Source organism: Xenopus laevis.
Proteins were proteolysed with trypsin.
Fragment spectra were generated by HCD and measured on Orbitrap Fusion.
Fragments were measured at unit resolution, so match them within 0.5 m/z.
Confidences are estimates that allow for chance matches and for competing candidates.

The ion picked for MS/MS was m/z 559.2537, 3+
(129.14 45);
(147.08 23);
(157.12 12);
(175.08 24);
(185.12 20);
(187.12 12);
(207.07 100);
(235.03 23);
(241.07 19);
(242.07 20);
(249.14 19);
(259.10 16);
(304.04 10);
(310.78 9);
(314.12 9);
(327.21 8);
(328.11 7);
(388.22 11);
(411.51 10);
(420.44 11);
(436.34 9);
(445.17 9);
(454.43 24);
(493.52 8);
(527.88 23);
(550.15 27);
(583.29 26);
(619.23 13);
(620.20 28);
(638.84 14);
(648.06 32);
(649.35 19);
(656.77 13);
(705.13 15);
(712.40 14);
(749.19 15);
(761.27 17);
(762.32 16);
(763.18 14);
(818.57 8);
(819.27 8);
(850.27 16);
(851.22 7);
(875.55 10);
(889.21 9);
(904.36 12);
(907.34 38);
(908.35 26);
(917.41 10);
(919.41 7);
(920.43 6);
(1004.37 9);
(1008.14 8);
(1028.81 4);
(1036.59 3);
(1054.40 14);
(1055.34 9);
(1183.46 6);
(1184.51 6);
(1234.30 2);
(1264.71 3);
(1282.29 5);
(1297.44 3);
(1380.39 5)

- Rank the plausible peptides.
  SFEEEFGTESTKER
Estimated confidence: 0.99
Other possibilities: none close

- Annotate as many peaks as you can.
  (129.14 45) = unknown;
(147.08 23) = unknown;
(157.12 12) = unknown;
(175.08 24) = y1;
(185.12 20) = unknown;
(187.12 12) = unknown;
(207.07 100) = a2;
(235.03 23) = b2;
(241.07 19) = unknown;
(242.07 20) = unknown;
(249.14 19) = unknown;
(259.10 16) = unknown;
(304.04 10) = y2;
(310.78 9) = y5^2;
(314.12 9) = unknown;
(327.21 8) = unknown;
(328.11 7) = unknown;
(388.22 11) = unknown;
(411.51 10) = unknown;
(420.44 11) = unknown;
(436.34 9) = unknown;
(445.17 9) = y8-H2O^2;
(454.43 24) = y8^2;
(493.52 8) = unknown;
(527.88 23) = y9^2;
(550.15 27) = unknown;
(583.29 26) = y10-H2O^2;
(619.23 13) = unknown;
(620.20 28) = y5;
(638.84 14) = unknown;
(648.06 32) = y11-H2O^2 or y11-NH3^2;
(649.35 19) = unknown;
(656.77 13) = y11^2;
(705.13 15) = unknown;
(712.40 14) = y12-H2O^2;
(749.19 15) = y6;
(761.27 17) = unknown;
(762.32 16) = unknown;
(763.18 14) = unknown;
(818.57 8) = unknown;
(819.27 8) = unknown;
(850.27 16) = y7;
(851.22 7) = y7 M+1;
(875.55 10) = unknown;
(889.21 9) = unknown;
(904.36 12) = unknown;
(907.34 38) = y8;
(908.35 26) = y8 M+1;
(917.41 10) = unknown;
(919.41 7) = unknown;
(920.43 6) = unknown;
(1004.37 9) = unknown;
(1008.14 8) = unknown;
(1028.81 4) = unknown;
(1036.59 3) = unknown;
(1054.40 14) = y9;
(1055.34 9) = y9 M+1;
(1183.46 6) = y10;
(1184.51 6) = unknown;
(1234.30 2) = unknown;
(1264.71 3) = unknown;
(1282.29 5) = unknown;
(1297.44 3) = unknown;
(1380.39 5) = unknown

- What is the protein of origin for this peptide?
  Crooked neck-like protein 1 (crnkl1.S, A0A1L8G1S0), residues 598 to 611; number of other genes with the same peptide: 1.